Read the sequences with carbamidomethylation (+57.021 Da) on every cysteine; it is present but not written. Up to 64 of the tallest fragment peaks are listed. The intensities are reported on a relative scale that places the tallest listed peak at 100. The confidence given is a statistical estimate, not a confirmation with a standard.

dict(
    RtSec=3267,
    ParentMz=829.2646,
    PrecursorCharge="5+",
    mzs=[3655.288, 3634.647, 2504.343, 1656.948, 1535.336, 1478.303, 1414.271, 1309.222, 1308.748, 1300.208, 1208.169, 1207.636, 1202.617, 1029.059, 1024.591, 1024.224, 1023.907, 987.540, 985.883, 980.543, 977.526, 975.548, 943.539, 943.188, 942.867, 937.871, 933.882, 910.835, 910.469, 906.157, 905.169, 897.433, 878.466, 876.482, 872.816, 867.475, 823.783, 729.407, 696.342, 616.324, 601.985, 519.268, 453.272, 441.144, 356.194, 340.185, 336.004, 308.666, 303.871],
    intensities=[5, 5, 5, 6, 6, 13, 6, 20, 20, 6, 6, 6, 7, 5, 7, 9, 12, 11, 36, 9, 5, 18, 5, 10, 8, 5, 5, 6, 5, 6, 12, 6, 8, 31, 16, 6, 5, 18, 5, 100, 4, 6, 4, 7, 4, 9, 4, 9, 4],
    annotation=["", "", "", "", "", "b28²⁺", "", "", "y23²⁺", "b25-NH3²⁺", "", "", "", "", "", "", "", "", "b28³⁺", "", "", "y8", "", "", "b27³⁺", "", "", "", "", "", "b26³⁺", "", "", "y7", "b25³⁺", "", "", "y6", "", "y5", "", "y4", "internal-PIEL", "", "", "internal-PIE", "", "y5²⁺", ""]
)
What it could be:
1. AGVNTVTTLVENKKAQLVVIAHDVDPIELVVFLPALCR 0.90
Mods: only the fixed ones; Elemental formula: C187H313N49O54S; Mass error: -2.6 ppm; Bond coverage: 10 of 37; Source protein: Large ribosomal subunit protein eL8 (RPL7A, P62424); Residues: 138-175; Species: Homo sapiens; Measured neutral mass: 4141.287 Da; Order not shown by the fragments: A1-A15, Q16-D25, L29-V30, A35-R38

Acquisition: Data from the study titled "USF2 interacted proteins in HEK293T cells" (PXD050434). Species sampled: Homo sapiens. Conditions of this sample: strain: HEK293T; material: cells; genotype: overexpression of GFP-USF2; treatment: GFP-Trap pull-down (bait GFP-USF2); extract: GFP-Trap eluate. The proteins were cleaved with trypsin. Fragmentation: HCD; instrument: Orbitrap Exploris 240.